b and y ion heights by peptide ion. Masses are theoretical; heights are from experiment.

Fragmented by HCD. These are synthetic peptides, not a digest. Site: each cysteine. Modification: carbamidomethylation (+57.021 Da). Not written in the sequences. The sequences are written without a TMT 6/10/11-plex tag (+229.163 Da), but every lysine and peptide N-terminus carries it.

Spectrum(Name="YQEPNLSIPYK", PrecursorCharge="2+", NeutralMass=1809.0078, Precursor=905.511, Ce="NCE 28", msms=[(376.276, 16, "y_1"), (393.234, 14, "b_1"), (521.292, 14, "b_2"), (539.339, 1, "y_2"), (636.392, 100, "y_3"), (650.335, 48, "b_3"), (749.476, 8, "y_4"), (836.508, 9, "y_5"), (861.430, 5, "b_5"), (949.592, 2, "y_6"), (974.514, 7, "b_6"), (1061.547, 14, "b_7"), (1160.688, 26, "y_8"), (1174.631, 35, "b_8"), (1289.730, 4, "y_9"), (1417.789, 3, "y_10"), (1434.747, 4, "b_10")])

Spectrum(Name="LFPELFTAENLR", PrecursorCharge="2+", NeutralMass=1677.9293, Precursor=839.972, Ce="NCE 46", msms=[(175.119, 55, "y_1"), (288.203, 11, "y_2"), (343.254, 100, "b_1"), (402.246, 22, "y_3"), (490.323, 42, "b_2"), (531.289, 5, "y_4"), (587.375, 1, "b_3"), (602.326, 7, "y_5"), (703.373, 5, "y_6"), (716.418, 35, "b_4"), (829.502, 15, "b_5"), (850.442, 5, "y_7"), (963.526, 7, "y_8"), (976.570, 3, "b_6"), (1092.568, 2, "y_9"), (1189.621, 8, "y_10"), (1336.690, 2, "y_11")])

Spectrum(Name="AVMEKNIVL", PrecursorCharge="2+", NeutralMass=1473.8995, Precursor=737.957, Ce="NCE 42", msms=[(231.170, 16, "y_2"), (301.207, 82, "b_1"), (400.276, 63, "b_2"), (509.312, 29, "b_5(2+)"), (531.316, 36, "b_3"), (566.333, 100, "b_6(2+)"), (622.875, 26, "b_7(2+)"), (660.359, 38, "b_4"), (672.410, 10, "b_8(2+)"), (815.555, 9, "y_5"), (1075.638, 6, "y_7"), (1131.660, 3, "b_6"), (1174.707, 4, "y_8")])

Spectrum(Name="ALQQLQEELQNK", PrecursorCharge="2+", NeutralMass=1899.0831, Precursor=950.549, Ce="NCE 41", msms=[(301.207, 100, "b_1"), (376.276, 34, "y_1"), (414.291, 66, "b_2"), (490.319, 37, "y_2"), (542.350, 71, "b_3"), (618.377, 25, "y_3"), (670.409, 67, "b_4"), (731.461, 19, "y_4"), (783.493, 27, "b_5"), (860.504, 12, "y_5"), (911.551, 18, "b_6"), (989.547, 8, "y_6"), (1040.594, 15, "b_7"), (1117.605, 6, "y_7"), (1169.636, 15, "b_8"), (1230.689, 5, "y_8"), (1282.720, 4, "b_9"), (1358.748, 2, "y_9"), (1410.779, 2, "b_10"), (1486.806, 1, "y_10")])

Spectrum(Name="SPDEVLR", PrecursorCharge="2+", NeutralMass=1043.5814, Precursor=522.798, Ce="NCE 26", msms=[(175.119, 61, "y_1"), (288.203, 3, "y_2"), (317.202, 25, "b_1"), (387.271, 25, "y_3"), (516.314, 86, "y_4"), (529.282, 100, "b_3"), (658.325, 35, "b_4"), (728.394, 27, "y_6"), (757.393, 43, "b_5"), (870.477, 45, "b_6")])

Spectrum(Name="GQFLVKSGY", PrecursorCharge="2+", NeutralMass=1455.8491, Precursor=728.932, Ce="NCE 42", msms=[(182.081, 2, "y_1"), (287.192, 27, "b_1"), (415.250, 58, "b_2"), (562.319, 89, "b_3"), (566.368, 12, "b_6(2+)"), (609.884, 5, "b_7(2+)"), (638.395, 3, "b_8(2+)"), (675.403, 100, "b_4"), (683.393, 43, "y_4"), (774.471, 43, "b_5"), (782.461, 22, "y_5"), (895.545, 13, "y_6"), (1042.613, 8, "y_7"), (1170.672, 2, "y_8")])

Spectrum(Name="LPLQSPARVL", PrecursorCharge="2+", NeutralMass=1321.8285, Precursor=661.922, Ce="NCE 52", msms=[(132.102, 2, "y_1"), (231.170, 37, "y_2"), (343.254, 100, "b_1"), (387.271, 5, "y_3"), (440.307, 12, "b_2"), (442.272, 6, "y_8(2+)"), (458.309, 2, "y_4"), (553.391, 23, "b_3"), (555.361, 12, "y_5"), (642.393, 7, "y_6"), (681.450, 9, "b_4"), (770.452, 5, "y_7"), (883.536, 3, "y_8"), (980.589, 10, "y_9")])

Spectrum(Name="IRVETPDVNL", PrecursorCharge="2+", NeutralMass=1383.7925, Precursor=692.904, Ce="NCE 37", msms=[(132.102, 2, "y_1"), (246.145, 7, "y_2"), (343.254, 1, "b_1"), (414.761, 4, "b_5(2+)"), (499.355, 1, "b_2"), (520.801, 100, "b_7(2+)"), (557.293, 2, "y_5"), (570.335, 12, "b_8(2+)"), (627.356, 21, "b_9(2+)"), (727.466, 3, "b_4"), (828.514, 2, "b_5"), (1040.594, 16, "b_7"), (1139.662, 3, "b_8"), (1253.705, 1, "b_9")])

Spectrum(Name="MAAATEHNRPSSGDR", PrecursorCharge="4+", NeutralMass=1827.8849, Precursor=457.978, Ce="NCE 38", msms=[(175.119, 50, "y_1"), (309.646, 4, "y_6(2+)"), (342.501, 22, "y_9(3+)"), (347.167, 5, "y_3"), (361.211, 33, "b_1"), (387.696, 6, "y_7(2+)"), (432.248, 94, "b_2"), (434.199, 5, "y_4"), (444.718, 36, "y_8(2+)"), (503.285, 100, "b_3"), (513.247, 51, "y_9(2+)"), (521.231, 8, "y_5"), (574.322, 44, "b_4"), (577.768, 22, "y_10(2+)"), (618.284, 38, "y_6"), (628.292, 18, "y_11(2+)"), (663.811, 6, "y_12(2+)"), (675.370, 9, "b_5"), (699.329, 2, "y_13(2+)"), (734.848, 3, "y_14(2+)"), (804.412, 6, "b_6")])